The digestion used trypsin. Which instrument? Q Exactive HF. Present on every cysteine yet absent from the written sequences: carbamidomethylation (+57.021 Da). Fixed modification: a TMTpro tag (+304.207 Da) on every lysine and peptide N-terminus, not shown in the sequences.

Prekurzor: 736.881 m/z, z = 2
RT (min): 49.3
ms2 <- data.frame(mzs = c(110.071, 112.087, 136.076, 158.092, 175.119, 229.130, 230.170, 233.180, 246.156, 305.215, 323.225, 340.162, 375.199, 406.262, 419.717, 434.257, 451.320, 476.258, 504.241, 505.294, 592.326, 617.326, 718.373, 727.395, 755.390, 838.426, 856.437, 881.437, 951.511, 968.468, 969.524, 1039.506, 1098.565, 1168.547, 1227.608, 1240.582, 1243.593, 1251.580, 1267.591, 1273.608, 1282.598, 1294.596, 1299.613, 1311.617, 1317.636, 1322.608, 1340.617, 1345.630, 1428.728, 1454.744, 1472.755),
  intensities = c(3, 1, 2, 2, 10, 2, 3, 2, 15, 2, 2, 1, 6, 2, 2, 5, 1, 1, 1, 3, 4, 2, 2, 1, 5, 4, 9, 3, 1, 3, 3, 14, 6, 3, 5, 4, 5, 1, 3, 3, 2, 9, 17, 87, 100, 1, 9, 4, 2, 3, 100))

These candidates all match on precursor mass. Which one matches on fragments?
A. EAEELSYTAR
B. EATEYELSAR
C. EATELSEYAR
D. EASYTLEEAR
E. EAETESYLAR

Choice D (EASYTLEEAR). Matched b and y ions by option: 7 for A, 7 for B, 7 for C, 17 for D and 7 for E.

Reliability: confident, 99%
Ion assignments: 175.119 (y(1) +R); 246.156 (y(2) +A); 375.199 (y(3) +E); 504.241 (y(4) +E); 617.326 (y(5) +L); 718.373 (y(6) +T); 881.437 (y(7) +Y); 968.468 (y(8) +S); 1039.506 (y(9) +A); 434.257 (b(1) +E); 505.294 (b(2) +A); 592.326 (b(3) +S); 755.390 (b(4) +Y); 856.437 (b(5) +T); 969.524 (b(6) +L); 1098.565 (b(7) +E); 1227.608 (b(8) +E); 158.092 (y(1)-NH3); 229.130 (y(2)-NH3); 838.426 (b(5)-H2O); 951.511 (b(6)-H2O); 406.262 (a(1)); 727.395 (a(4)); 1472.755 (p); 112.087 (imm R-NH3); 136.076 (imm Y); 305.215 (tag ion)